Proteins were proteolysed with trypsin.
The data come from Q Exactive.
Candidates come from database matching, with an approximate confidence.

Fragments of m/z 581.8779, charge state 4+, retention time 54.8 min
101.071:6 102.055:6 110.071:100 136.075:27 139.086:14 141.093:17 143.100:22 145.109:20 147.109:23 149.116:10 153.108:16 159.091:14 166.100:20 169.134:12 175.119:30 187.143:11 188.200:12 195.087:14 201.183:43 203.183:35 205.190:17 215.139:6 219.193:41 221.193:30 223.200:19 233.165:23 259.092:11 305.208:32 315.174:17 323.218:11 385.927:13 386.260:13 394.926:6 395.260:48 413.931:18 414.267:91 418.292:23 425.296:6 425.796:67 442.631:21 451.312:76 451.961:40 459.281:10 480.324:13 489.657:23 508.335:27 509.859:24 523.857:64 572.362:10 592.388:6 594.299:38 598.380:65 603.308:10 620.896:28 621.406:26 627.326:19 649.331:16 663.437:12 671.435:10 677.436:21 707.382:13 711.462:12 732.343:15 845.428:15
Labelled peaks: [(451.312, "y1 +K[+304.2054]"), (598.380, "y2 +F"), (711.462, "y3 +L"), (418.292, "b1 +[+304.2054]-L"), (425.796, "b2++ +K[+304.2054]"), (523.857, "b4++ +PV"), (592.388, "b5++ +H"), (395.260, "b5+++"), (620.896, "b6++ +G"), (414.267, "b6+++"), (677.436, "b7++ +L"), (451.961, "b7+++"), (489.657, "b8+++ +I"), (195.087, "internal HG"), (110.071, "H immonium"), (305.208, "tag ion")]
Best hit: [+304.2054]-LK[+304.2054]PVHGLIFLFK[+304.2054]
Confidence: high, 99%
Modified residues: an iTRAQ 8-plex tag on the N-terminus, an iTRAQ 8-plex tag on K2 and an iTRAQ 8-plex tag on K12
Elemental formula: C93[13C]21H186N25[15N]3O22
Error: -3.7 ppm
Matched intensity: 46%
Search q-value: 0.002
Neutral mass: 2323.482 Da
Residues whose order the peaks leave open: P3-V4